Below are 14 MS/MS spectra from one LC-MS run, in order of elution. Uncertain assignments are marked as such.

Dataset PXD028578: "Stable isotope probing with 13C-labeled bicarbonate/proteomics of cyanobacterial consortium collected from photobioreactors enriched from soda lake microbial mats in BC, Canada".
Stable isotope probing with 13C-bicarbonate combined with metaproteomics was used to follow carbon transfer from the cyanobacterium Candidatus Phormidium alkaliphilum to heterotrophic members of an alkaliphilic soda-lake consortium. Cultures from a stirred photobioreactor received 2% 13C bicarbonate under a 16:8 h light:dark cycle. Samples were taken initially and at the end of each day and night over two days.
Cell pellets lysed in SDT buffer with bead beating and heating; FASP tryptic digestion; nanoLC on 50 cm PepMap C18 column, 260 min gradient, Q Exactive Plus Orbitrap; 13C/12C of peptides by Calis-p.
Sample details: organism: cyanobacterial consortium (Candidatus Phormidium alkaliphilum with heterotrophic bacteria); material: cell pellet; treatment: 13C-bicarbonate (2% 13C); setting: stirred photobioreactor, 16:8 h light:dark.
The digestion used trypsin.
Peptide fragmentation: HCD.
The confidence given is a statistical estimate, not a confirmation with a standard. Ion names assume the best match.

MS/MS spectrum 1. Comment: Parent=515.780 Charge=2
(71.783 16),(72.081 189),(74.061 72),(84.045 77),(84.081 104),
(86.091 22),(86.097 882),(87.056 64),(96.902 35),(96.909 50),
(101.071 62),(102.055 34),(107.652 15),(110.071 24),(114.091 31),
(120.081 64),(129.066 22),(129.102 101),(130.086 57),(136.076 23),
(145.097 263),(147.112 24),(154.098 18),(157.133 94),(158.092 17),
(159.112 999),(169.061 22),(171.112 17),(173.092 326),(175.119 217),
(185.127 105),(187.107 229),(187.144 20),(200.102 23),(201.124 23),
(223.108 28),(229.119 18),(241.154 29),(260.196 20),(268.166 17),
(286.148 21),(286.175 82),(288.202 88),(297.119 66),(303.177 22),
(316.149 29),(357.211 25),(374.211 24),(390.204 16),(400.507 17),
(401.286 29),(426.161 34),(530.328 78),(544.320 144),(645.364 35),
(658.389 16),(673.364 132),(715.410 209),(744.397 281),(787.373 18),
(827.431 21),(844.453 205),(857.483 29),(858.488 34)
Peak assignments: 72.081 (imm. V), 84.045 (imm. E-H2O), 86.097 (imm. L/I), 101.071 (imm. Q), 102.055 (imm. E), 158.092 (y1-NH3), 159.112 (a2), 175.119 (y1), 187.107 (b2), 201.124 (int(VE-CO)), 229.119 (int(VE)), 288.202 (y2), 316.149 (b3), 401.286 (y3), 530.328 (y4), 658.389 (y5), 715.410 (y6), 827.431 (y7-NH3), 844.453 (y7)
Match: SVEGQELIR - 0.99
Intensity explained: 56%; Backbone bonds with an ion: 7 of 8

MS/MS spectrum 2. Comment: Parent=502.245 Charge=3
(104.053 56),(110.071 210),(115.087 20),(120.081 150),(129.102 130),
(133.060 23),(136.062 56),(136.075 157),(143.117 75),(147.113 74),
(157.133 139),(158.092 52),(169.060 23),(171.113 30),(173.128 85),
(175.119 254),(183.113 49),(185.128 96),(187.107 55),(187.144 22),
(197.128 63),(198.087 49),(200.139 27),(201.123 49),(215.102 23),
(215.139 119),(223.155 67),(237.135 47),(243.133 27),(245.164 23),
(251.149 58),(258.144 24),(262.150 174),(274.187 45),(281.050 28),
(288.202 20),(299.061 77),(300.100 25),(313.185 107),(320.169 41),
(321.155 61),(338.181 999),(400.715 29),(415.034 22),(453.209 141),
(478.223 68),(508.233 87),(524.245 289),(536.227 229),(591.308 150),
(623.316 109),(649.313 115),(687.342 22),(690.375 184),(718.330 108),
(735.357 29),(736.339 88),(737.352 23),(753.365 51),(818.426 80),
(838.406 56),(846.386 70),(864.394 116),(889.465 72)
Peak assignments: 104.053 (imm. M), 110.071 (imm. H), 136.075 (imm. Y), 143.117 (int(VA-CO)), 158.092 (y1-NH3), 169.060 (b2-H2O), 171.113 (int(VA)), 173.128 (int(IS-CO)), 175.119 (y1), 183.113 (int(IS-H2O)), 201.123 (int(IS)), 223.155 (int(HI-CO)), 237.135 (int(VH)), 251.149 (int(HI)), 300.100 (b3-H2O), 320.169 (y2-H2O), 321.155 (y2-NH3), 338.181 (y2), 453.209 (y3), 524.245 (y4), 536.227 (b5-H2O), 623.316 (y5), 649.313 (b6-H2O), 736.339 (b7-H2O), 838.406 (y7), 864.394 (b8-H2O)
Match: EGMVHISQVADYR - 0.99
Intensity explained: 58%; Backbone bonds with an ion: 6 of 12

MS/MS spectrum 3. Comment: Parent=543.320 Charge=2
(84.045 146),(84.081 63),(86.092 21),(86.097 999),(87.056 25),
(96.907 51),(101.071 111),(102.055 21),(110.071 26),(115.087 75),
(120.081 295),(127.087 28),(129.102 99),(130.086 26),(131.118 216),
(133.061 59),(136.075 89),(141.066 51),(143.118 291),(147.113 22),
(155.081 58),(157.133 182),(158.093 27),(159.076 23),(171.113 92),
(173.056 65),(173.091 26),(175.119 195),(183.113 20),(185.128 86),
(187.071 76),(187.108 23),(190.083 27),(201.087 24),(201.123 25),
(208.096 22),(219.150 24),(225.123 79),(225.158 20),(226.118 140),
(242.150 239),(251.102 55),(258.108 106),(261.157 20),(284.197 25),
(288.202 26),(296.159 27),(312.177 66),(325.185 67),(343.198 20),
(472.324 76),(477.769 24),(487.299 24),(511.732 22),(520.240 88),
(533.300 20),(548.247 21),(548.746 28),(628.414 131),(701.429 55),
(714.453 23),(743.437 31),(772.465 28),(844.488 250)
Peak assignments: 84.045 (imm. Q-NH3), 86.097 (imm. L/I), 101.071 (imm. Q), 158.093 (y1-NH3), 175.119 (y1), 225.123 (b2-NH3), 242.150 (b2), 284.197 (int(VAL)), 288.202 (y2), 325.185 (b3-H2O), 343.198 (b3), 472.324 (y4), 477.769 (y9-H2O++), 628.414 (y6), 743.437 (y7), 844.488 (y8)
Match: LQTDGVALLR - 0.99
Intensity explained: 45%; Backbone bonds with an ion: 6 of 9

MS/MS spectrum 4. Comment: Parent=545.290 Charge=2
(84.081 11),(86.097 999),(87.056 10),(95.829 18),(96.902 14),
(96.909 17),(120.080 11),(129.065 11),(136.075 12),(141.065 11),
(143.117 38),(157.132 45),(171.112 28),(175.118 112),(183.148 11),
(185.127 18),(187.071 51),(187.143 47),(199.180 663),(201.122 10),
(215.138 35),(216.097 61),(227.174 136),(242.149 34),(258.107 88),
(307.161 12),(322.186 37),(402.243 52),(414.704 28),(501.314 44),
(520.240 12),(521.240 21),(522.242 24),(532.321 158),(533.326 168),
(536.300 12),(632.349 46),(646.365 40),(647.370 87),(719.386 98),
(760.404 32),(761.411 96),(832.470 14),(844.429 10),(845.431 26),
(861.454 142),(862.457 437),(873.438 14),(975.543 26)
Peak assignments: 86.097 (imm. L/I), 175.118 (y1), 187.071 (b2), 258.107 (b3), 402.243 (y4), 501.314 (y5), 632.349 (y6), 719.386 (y7), 832.470 (y8), 844.429 (b9)
Match: ADALSMVGVAR - 0.99
Intensity explained: 37%; Backbone bonds with an ion: 8 of 10
Probably co-isolated: LITNNPIFR, charge 2, m/z 544.32; its peaks: 227.174 (b2), 322.186 (y2), 532.321 (y4), 646.365 (y5), 760.404 (y6), 861.454 (y7)

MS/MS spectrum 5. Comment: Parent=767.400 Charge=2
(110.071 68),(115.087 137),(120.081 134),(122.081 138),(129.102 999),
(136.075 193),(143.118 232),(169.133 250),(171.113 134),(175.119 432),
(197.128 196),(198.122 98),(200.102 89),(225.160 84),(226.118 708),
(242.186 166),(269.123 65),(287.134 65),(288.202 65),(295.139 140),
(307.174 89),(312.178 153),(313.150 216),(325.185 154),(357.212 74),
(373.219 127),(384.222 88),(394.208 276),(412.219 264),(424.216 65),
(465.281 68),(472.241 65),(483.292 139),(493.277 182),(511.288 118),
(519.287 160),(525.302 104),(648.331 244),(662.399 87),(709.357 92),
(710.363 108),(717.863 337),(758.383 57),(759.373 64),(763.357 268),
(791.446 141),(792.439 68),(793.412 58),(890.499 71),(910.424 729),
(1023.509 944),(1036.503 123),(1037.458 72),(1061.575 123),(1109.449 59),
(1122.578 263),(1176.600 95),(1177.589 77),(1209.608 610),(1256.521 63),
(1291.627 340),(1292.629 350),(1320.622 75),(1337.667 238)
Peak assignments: 120.081 (imm. F), 169.133 (a2), 175.119 (y1), 197.128 (b2), 198.122 (int(PQ-CO)), 226.118 (int(PQ)), 295.139 (int(PQS-H2O)), 307.174 (b3-H2O), 313.150 (int(PQS)), 325.185 (b3), 384.222 (a4), 394.208 (b4-H2O), 412.219 (b4), 483.292 (a5), 493.277 (b5-H2O), 511.288 (b5), 519.287 (y5), 525.302 (int(PQSVI)), 648.331 (y6), 709.357 (y13-NH3++), 717.863 (y13++), 763.357 (y7), 910.424 (y8), 1023.509 (y9), 1122.578 (y10), 1209.608 (y11), 1337.667 (y12)
Match: VPQSVIFDESGTVR - 0.99
Intensity explained: 60%; Backbone bonds with an ion: 10 of 13

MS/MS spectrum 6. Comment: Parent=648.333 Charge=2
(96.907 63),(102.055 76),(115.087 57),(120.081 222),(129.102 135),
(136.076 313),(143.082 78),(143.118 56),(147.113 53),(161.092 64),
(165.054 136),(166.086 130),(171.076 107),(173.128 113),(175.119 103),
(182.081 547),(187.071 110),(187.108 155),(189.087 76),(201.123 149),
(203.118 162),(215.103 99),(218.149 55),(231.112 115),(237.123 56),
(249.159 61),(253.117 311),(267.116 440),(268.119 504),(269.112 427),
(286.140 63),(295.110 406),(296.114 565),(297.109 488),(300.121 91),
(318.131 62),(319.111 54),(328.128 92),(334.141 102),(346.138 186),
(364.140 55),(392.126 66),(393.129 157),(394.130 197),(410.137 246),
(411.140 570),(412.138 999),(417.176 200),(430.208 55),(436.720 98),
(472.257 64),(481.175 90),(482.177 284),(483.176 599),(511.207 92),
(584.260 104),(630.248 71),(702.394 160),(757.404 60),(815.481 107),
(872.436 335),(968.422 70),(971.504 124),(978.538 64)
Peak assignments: 102.055 (imm. E), 129.102 (y1-H2O), 136.076 (imm. Y), 147.113 (y1), 161.092 (a2), 171.076 (b2-H2O), 189.087 (b2), 201.123 (y2-NH3), 218.149 (y2), 300.121 (b3-H2O), 318.131 (b3), 702.394 (y6), 815.481 (y7), 978.538 (y8)
Match: TSEYIGQWLAK - 0.90
Intensity explained: 13%; Backbone bonds with an ion: 6 of 10

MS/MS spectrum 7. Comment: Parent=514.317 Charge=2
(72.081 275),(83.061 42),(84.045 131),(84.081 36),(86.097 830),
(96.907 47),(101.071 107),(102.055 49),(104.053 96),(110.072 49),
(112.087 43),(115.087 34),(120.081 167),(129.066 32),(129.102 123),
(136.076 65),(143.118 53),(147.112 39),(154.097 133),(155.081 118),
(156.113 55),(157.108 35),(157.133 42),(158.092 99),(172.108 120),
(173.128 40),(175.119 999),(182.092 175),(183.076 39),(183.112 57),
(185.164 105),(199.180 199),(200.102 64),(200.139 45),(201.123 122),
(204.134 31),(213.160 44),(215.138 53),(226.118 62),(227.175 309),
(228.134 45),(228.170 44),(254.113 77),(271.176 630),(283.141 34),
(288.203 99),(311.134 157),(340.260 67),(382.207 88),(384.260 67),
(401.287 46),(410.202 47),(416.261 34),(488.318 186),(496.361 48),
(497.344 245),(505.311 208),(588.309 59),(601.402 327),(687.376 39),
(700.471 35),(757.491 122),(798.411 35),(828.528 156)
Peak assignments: 72.081 (imm. V), 84.045 (imm. Q-NH3), 86.097 (imm. L/I), 101.071 (a1), 112.087 (imm. R-NH3), 129.066 (int(AG)), 157.108 (y1-H2O), 158.092 (y1-NH3), 172.108 (a2), 173.128 (int(LS-CO)), 175.119 (y1), 182.092 (b2-H2O), 183.076 (b2-NH3), 183.112 (int(LS-H2O)), 185.164 (int(VL-CO)), 199.180 (int(LL-CO)), 200.102 (b2), 201.123 (int(LS)), 213.160 (int(VL)), 227.175 (int(LL)), 228.134 (int(AGV)), 254.113 (b3-NH3), 271.176 (y2-NH3), 288.203 (y2), 311.134 (b4-NH3), 384.260 (y3-NH3), 401.287 (y3), 410.202 (b5-NH3), 488.318 (y4), 505.311 (precursor-H2O++), 601.402 (y5), 700.471 (y6), 757.491 (y7), 828.528 (y8)
Match: QAAGVLSLLR - 0.99
Intensity explained: 75%; Backbone bonds with an ion: 8 of 9

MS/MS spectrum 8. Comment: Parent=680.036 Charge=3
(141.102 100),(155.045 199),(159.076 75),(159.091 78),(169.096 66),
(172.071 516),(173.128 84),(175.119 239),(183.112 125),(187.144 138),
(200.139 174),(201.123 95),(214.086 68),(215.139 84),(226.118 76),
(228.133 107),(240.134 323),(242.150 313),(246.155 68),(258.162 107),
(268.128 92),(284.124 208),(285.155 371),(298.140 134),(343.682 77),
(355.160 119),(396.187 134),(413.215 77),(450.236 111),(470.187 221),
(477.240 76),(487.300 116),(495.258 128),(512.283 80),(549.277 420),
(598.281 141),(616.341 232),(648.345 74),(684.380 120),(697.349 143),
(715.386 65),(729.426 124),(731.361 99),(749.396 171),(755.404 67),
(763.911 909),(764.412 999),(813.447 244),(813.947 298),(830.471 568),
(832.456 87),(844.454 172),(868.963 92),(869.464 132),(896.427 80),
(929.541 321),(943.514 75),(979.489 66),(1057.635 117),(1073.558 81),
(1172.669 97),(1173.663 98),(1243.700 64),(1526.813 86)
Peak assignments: 155.045 (b2-NH3), 172.071 (b2), 175.119 (y1), 246.155 (y2), 268.128 (b3-NH3), 284.124 (int(PAD)), 285.155 (b3), 355.160 (int(PADA)), 396.187 (b4-NH3), 413.215 (b4), 470.187 (int(PADAD)), 495.258 (b5-NH3), 512.283 (b5), 598.281 (int(PADADK)), 715.386 (y13++), 755.404 (y14-NH3++), 763.911 (y14++), 764.412 (y14++ isotope), 813.447 (y15++), 813.947 (y15++ isotope), 868.963 (y16-NH3++), 869.464 (y16-NH3++ isotope), 929.541 (y8), 1057.635 (y9), 1172.669 (y10), 1173.663 (y10 isotope), 1243.700 (y11), 1526.813 (y14)
Match: GNIQVPADADKATLERLAR - 0.90
Intensity explained: 55%; Backbone bonds with an ion: 11 of 18

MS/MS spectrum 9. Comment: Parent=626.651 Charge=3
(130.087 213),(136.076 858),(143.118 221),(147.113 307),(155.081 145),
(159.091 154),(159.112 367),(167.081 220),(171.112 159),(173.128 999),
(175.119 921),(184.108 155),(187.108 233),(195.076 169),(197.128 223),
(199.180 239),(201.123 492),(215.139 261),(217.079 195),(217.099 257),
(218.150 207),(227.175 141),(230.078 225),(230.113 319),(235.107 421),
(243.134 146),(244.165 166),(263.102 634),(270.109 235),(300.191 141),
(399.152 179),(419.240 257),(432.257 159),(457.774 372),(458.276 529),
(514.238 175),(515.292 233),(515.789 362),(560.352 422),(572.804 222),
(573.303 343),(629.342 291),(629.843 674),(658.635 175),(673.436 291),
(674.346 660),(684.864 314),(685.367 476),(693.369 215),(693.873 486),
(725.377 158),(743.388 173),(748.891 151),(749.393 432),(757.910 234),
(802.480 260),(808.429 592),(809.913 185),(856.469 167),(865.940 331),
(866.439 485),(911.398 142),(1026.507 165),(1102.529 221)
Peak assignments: 130.087 (y1-NH3), 147.113 (y1), 514.238 (b5-NH3), 560.352 (y5), 673.436 (y6), 674.346 (y12++), 802.480 (y7), 911.398 (b9-H2O)
Match: QMGLTPGDEFEISLGRK - 0.90
Intensity explained: 12%; Backbone bonds with an ion: 5 of 16

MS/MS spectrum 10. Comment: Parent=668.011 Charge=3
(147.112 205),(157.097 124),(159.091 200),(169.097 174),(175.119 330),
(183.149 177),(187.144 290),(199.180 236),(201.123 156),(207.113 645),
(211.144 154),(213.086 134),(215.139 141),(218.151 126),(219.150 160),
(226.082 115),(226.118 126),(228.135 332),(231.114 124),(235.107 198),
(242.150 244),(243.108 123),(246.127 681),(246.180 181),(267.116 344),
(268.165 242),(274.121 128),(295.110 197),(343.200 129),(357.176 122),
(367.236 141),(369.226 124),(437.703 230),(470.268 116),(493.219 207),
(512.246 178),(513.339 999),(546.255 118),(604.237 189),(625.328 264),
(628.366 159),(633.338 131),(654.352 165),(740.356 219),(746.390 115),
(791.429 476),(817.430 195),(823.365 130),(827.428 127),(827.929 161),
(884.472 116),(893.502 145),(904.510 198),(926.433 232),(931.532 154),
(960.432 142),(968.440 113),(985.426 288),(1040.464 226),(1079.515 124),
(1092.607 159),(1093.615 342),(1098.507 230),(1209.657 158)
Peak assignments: 147.112 (y1), 228.135 (int(LGG)), 246.127 (a2), 246.180 (y2), 268.165 (int(PAV)), 274.121 (b2), 367.236 (int(PAVV)), 493.219 (b9++), 513.339 (y5), 628.366 (y6), 791.429 (y7), 827.929 (y15-NH3++), 904.510 (y8), 985.426 (b9), 1098.507 (b10)
Match: C(cam)LGGHFQGQLIYDPAVVK - 0.90
Intensity explained: 34%; Backbone bonds with an ion: 8 of 17

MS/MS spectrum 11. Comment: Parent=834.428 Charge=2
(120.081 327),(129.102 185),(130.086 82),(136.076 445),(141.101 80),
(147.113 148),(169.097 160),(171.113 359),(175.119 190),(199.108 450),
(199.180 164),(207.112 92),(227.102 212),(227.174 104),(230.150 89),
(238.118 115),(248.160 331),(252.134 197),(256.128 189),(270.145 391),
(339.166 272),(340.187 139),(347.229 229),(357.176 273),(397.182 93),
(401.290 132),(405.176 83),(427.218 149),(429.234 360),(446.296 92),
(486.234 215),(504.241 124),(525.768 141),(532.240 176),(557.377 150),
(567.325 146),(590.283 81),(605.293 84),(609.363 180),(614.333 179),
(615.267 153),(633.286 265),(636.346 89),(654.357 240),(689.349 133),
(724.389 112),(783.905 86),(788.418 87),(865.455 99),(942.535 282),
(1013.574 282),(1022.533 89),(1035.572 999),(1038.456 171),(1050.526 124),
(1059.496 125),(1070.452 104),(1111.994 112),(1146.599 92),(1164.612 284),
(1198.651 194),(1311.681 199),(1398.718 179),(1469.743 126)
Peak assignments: 120.081 (imm. F), 129.102 (y1-H2O), 130.086 (y1-NH3), 136.076 (imm. Y), 141.101 (int(PA-CO)), 147.113 (y1), 169.097 (int(PA)), 171.113 (a2), 199.108 (b2), 227.102 (int(EP)), 230.150 (y2-H2O), 238.118 (int(PAS-H2O)), 248.160 (y2), 252.134 (b3-H2O), 256.128 (int(PAS)), 270.145 (b3), 339.166 (b4-H2O), 347.229 (y3), 357.176 (b4), 427.218 (int(PTID)), 446.296 (y4), 486.234 (b5-H2O), 504.241 (b5), 532.240 (int(PASFE)), 590.283 (int(PTIDY)), 605.293 (a6), 609.363 (y5), 633.286 (b6), 689.349 (int(PTIDYV)), 724.389 (y6), 783.905 (y14++), 1035.572 (y9), 1059.496 (b10), 1146.599 (y10-H2O), 1164.612 (y10), 1311.681 (y11), 1398.718 (y12), 1469.743 (y13)
Match: TPASFEPTIDYVVTK - 0.99
Intensity explained: 67%; Backbone bonds with an ion: 12 of 14

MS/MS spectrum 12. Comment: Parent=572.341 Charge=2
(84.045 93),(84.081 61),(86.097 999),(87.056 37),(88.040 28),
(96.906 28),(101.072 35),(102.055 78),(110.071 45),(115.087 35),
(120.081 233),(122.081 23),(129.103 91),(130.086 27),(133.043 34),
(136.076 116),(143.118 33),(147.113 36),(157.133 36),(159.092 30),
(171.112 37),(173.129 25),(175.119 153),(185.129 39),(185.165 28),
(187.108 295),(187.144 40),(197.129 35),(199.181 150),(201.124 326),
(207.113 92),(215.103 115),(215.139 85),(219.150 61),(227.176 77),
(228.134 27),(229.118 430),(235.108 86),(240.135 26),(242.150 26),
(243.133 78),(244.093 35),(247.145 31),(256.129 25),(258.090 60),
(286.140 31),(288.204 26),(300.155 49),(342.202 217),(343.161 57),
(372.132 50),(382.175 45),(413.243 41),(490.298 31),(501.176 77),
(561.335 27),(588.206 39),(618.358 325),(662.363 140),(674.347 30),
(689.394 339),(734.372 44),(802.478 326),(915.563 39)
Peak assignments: 86.097 (imm. L/I), 88.040 (a1), 157.133 (int(LA-CO)), 175.119 (y1), 185.129 (int(LA)), 187.144 (int(TL-CO)), 197.129 (int(TL-H2O)), 199.181 (int(LI-CO)), 201.124 (a2), 215.139 (int(TL)), 227.176 (int(LI)), 229.118 (b2), 242.150 (int(LAG)), 288.204 (y2), 342.202 (b3), 490.298 (y4), 561.335 (y5), 618.358 (y6), 689.394 (y7), 802.478 (y8), 915.563 (y9)
Match: DLILAGATTLR - 0.99
Intensity explained: 59%; Backbone bonds with an ion: 8 of 10

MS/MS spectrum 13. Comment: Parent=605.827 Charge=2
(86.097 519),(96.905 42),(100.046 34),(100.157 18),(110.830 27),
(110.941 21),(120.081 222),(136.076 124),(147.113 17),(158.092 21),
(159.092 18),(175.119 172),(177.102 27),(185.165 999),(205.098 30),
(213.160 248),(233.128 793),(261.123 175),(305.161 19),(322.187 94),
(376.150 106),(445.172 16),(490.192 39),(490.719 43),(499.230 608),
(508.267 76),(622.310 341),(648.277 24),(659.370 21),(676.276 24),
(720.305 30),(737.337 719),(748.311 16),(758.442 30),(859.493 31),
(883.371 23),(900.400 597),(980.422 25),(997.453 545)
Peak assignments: 86.097 (imm. L/I), 120.081 (imm. F), 147.113 (y1), 177.102 (a2), 205.098 (b2), 659.370 (y6), 758.442 (y7), 859.493 (y8)
Match: FGFTVDNVLAK - 0.90
Intensity explained: 13%; Backbone bonds with an ion: 5 of 10
Probably co-isolated: LVPYDNWFR, charge 2, m/z 605.31; its peaks: 175.119 (y1), 213.160 (b2), 322.187 (y2), 508.267 (y3), 622.310 (y4), 737.337 (y5), 900.400 (y6), 997.453 (y7)

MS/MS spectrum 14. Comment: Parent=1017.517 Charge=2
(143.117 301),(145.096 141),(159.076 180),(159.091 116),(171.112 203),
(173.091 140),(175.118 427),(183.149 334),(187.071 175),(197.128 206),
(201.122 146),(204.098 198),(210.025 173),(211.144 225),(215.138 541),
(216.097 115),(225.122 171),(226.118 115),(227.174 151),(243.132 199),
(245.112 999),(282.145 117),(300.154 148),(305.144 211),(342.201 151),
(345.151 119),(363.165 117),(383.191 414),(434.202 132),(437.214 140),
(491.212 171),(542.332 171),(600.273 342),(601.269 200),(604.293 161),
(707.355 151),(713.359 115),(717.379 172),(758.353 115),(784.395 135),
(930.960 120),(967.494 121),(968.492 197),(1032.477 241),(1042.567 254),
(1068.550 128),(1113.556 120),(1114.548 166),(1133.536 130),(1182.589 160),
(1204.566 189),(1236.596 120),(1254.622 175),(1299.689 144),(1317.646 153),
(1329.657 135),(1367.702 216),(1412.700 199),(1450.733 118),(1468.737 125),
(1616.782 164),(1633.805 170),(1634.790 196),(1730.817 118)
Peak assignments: 201.122 (a2), 491.212 (b4), 542.332 (y5), 604.293 (b5), 707.355 (y13-NH3++), 717.379 (b6), 1032.477 (y9), 1133.536 (y10), 1204.566 (y11), 1317.646 (y12), 1412.700 (y13-H2O)
Match: LDFDLLIATPDMM(ox)PQVAK - 0.45; alternatively LDFDLLIATPDM(ox)MPQVAK - 0.40